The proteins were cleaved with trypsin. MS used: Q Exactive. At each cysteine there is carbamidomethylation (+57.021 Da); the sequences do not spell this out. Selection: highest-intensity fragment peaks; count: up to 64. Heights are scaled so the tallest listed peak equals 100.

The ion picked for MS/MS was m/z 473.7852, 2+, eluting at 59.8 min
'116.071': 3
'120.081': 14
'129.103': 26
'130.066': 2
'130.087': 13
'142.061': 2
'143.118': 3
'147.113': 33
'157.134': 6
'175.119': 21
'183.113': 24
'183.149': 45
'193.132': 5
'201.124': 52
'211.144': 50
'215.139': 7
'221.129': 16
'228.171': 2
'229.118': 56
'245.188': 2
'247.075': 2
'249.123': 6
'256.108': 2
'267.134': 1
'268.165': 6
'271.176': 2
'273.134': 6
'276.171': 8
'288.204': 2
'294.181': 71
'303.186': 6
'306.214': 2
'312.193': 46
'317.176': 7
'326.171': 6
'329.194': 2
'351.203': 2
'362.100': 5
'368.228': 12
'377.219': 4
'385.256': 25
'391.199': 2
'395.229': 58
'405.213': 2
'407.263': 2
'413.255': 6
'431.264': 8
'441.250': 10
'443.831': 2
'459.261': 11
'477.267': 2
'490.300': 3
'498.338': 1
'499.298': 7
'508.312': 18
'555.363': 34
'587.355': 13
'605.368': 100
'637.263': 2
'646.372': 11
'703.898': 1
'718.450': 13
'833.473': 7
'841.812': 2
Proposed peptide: LDIPLTFK
Estimated confidence: 99%
Other contenders: none
Theoretical neutral mass: 945.5535 Da
Matched intensity: 73%
Cleavages seen: 7 of 7
Residues whose order the peaks leave open: none
Peak identities: Imm-F (120.081), y1-18 (129.103), y1-17 (130.087), y1 (147.113), internal-IP-28 (183.149), a2 (201.124), internal-IP (211.144), internal-LT (215.139), internal-TF-28 (221.129), b2 (229.118), internal-TF (249.123), y2 (294.181), y5^2+ (303.186), internal-PLT (312.193), internal-DIP (326.171), y3-18 (377.219), y3 (395.229), internal-PLTF (459.261), y4-18 (490.300), y4 (508.312), y5-18 (587.355), y5 (605.368), y6 (718.450), y7 (833.473)
Looks chimeric with: FKDMDLIGIPIR (3+), giving y1 (175.119), b2 (276.171), y2 (288.204), y3 (385.256), b3 (391.199), y4 (498.338), y5 (555.363), b5 (637.263)